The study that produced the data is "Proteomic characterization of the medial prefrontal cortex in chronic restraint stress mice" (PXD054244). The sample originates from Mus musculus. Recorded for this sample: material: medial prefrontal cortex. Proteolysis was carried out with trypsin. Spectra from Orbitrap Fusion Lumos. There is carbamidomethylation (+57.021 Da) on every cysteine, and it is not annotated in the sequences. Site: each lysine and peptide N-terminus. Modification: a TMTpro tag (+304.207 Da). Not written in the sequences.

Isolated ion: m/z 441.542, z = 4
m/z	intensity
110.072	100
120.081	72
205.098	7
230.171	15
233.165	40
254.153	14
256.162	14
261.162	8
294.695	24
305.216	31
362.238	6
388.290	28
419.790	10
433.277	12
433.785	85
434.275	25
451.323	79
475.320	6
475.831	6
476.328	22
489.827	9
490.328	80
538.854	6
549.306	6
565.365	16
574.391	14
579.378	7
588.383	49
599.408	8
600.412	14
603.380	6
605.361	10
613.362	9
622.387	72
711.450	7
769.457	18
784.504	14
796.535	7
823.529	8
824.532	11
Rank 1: EKIPVHK
P(correct): 65%
Lower-ranked matches: EKLPVHK 30%
Assignments for the first candidate: H immonium at 110.072, y2(2+) at 294.695, intact tag at 305.216, b2(2+) at 433.785, y1 at 451.323, b3(2+) at 490.328, b4(2+) at 538.854, b5-18(2+) at 579.378, y2 at 588.383, y4 at 784.504